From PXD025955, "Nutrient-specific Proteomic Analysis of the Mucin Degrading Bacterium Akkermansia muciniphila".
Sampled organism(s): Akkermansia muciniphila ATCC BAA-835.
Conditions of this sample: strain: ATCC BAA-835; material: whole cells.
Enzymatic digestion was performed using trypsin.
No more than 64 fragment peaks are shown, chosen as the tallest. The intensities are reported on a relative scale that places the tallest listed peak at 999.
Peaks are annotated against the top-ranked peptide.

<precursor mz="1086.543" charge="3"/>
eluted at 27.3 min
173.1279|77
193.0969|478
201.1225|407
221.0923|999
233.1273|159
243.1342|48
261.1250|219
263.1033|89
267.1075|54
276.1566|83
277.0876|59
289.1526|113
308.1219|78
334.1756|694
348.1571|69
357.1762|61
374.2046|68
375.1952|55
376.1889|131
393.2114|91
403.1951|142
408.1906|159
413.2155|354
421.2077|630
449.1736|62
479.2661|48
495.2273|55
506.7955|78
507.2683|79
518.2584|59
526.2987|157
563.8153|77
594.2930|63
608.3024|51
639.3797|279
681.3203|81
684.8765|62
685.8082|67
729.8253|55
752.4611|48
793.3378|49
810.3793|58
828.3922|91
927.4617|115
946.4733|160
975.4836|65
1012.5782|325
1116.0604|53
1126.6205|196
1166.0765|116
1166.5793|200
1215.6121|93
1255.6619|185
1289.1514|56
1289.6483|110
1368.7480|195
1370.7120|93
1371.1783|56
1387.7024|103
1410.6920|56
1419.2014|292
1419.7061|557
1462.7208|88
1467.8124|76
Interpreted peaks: b2 221.0923 | b3 334.1756 | b4 421.2077 | y24++ iso1 1419.7061 | a2 193.0969 | int(LS) 201.1225 | y3 413.2155 | y8 1012.5782 | y24++ 1419.2014 | y5 639.3797 | int(PY) 261.1250 | y20++ iso1 1166.5793 | y9 1126.6205 | y11 1368.7480 | y10 1255.6619 | int(PYF) 408.1906 | int(PY-CO) 233.1273 | y4 526.2987 | b4-H2O 403.1951 | y20++ 1166.0765 | b8 927.4617 | y22++ iso1 1289.6483 | y21++ 1215.6121 | b7 828.3922 | a4 393.2114 | y25++ 1462.7208 | y2 276.1566 | b6 681.3203 | y8++ 506.7955 | y9++ 563.8153 | int(LS-CO) 173.1279 | y12 1467.8124 | int(SPY) 348.1571 | int(PYI) 374.2046 | y25+++ 975.4836 | y11++ 684.8765 | int(LEN) 357.1762 | b5 518.2584 | b7-H2O 810.3793 | y24-NH3++ 1410.6920 | y22++ 1289.1514 | int(HE) 267.1075 | int(PYFVT) 608.3024 | int(LE) 243.1342 | y6 752.4611
Peptide candidates:
* GYLSPYFVTNAETM(ox)EAVLENPYILIHEK | 99%
Molecular formula: C150H225N33O46S
Theoretical neutral mass: 3256.6002 Da
Cleavages seen: 17 of 27
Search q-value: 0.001